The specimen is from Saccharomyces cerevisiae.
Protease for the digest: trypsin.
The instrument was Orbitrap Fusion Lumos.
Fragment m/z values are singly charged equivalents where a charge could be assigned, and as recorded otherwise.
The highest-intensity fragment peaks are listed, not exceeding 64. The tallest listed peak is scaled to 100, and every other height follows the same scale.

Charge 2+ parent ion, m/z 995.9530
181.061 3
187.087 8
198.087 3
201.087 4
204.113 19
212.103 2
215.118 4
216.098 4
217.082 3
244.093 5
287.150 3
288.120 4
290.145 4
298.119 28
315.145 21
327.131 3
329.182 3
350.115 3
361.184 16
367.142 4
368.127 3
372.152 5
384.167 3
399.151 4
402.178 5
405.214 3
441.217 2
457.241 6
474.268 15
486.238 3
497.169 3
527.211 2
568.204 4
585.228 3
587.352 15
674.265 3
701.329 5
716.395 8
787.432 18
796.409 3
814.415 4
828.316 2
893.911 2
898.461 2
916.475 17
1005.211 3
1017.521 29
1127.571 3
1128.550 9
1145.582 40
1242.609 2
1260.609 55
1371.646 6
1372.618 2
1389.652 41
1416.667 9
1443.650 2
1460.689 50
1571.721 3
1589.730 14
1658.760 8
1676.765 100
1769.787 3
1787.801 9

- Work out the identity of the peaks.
  1676.765 (y15+); 1260.609 (y11+); 1460.689 (y13+); 1389.652 (y12+); 1145.582 (y10+); 1017.521 (y9+); 298.119 (b2-NH3+); 315.145 (b2+); 787.432 (y7+); 916.475 (y8+); 361.184 (y3+); 587.352 (y5+); 474.268 (y4+); 1589.730 (y14+); 1128.550 (y10-NH3+); 1787.801 (y16-NH3+); 1658.760 (y15-H2O+); 716.395 (y6+); 457.241 (y4-NH3+); 1371.646 (y12-H2O+); 402.178 (b3+); 244.093 (int(DQ)); 290.145 (y2+); 288.120 (int(SEA)); 216.098 (int(QS)); 201.087 (int(EA)); 1571.721 (y14-H2O+); 287.150 (a2+); 585.228 (b5-NH3+); 217.082 (int(SE)); 1127.571 (y10-H2O+); 198.087 (int(QS-H2O)); 384.167 (b3-H2O+); 828.316 (b7-H2O+); 1242.609 (y11-H2O+); 893.911 (y16-H2O++); 1443.650 (y13-NH3+); 1372.618 (y12-NH3+); 898.461 (y8-H2O+)

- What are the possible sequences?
  WQSEAEDQTEAEIIADR
Probability: 0.99

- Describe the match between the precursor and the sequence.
  By calculation the m/z is 995.9531, which means an error of -0.1 ppm.

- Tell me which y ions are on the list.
  y2, y3, y4, y5, y6, y7, y8, y9, y10, y11, y12, y13, y14 and y15.

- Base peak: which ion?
  The ion at m/z 1676.765 is y15+, corresponding to the last 15 residues (SEAEDQTEAEIIADR), charge 1+.